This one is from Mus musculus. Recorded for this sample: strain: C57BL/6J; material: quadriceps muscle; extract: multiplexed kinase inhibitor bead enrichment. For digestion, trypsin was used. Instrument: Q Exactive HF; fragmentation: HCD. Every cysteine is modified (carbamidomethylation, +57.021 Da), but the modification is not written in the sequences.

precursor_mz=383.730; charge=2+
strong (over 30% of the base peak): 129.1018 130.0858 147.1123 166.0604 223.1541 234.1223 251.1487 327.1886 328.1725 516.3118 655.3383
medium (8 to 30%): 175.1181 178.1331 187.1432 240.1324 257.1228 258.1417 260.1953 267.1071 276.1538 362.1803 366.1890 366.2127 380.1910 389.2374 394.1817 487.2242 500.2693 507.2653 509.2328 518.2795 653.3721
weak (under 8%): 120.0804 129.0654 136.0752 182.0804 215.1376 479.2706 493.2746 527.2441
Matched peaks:
147.11 → y1 +K
260.20 → y2 +L
516.31 → y5 +GAQ
653.37 → y6 +H
327.19 → y6^2
251.15 → b2 +LH
507.27 → b5 +GAQ
129.10 → y1-H2O
130.09 → y1-NH3
223.15 → a2
479.27 → a5
257.12 → int GAQ
394.18 → int HGAQ
Proposed peptide: LHGAQLK (prob. 98%)
PTMs: none; Elemental formula: C34H59N11O9; Calculated monoisotopic mass: 765.4497 Da; Bonds covered: 4 of 6; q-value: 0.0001; Protein's organism: Mus musculus